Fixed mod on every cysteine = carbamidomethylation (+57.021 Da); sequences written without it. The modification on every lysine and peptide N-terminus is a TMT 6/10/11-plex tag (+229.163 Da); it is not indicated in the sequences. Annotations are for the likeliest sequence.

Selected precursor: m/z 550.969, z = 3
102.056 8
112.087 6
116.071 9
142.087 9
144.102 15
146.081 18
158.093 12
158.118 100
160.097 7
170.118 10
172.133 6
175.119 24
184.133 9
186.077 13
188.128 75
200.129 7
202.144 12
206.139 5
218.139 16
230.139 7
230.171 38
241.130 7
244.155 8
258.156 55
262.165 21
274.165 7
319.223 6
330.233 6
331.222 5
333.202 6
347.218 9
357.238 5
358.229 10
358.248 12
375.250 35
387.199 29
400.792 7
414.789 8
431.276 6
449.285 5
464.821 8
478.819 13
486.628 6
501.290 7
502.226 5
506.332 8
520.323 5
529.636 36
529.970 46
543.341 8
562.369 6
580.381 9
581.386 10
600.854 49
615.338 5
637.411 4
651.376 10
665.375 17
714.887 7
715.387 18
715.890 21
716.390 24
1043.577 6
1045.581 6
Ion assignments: 102.056 -> E immonium, 112.087 -> R-NH3 immonium, 158.093 -> y1-NH3, 175.119 -> y1, 230.171 -> intact tag, 258.156 -> y2-CH4SO, 330.233 -> a1, 358.229 -> b1, 358.248 -> b2²⁺, 387.199 -> y3-CH4SO, 414.789 -> b3²⁺, 478.819 -> b4²⁺, 502.226 -> y4-CH4SO, 529.636 -> prec-CH4SO³⁺, 529.970 -> prec-CH4SO³⁺ iso1, 543.341 -> b5²⁺, 600.854 -> b6²⁺, 665.375 -> b7²⁺
Ranked matches:
1) QKLQEDEM[Oxidation]R - high
Modifications: oxidation on M8 | Formula: C63[13C]8H121N17[15N]2O23S | Intensity explained: 39% | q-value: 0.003 | Source protein: UBX domain-containing protein 1 (Ubxn1, Q922Y1) | Location: 136-144 | Species: Mus musculus | Measured neutral mass: 1649.885 Da

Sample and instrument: Species: Mus musculus. Sample conditions: strain: C57BL/6 background; material: tibialis anterior muscle; health: mixed: healthy and Duchenne muscular dystrophy models; time: 16 weeks of age; multiplexed genotypes: wild type, mdx, mdx52 (3 mice each); fraction: IEF fraction 65. Enzyme: trypsin. Fragmentation by HCD; spectra measured on Q Exactive.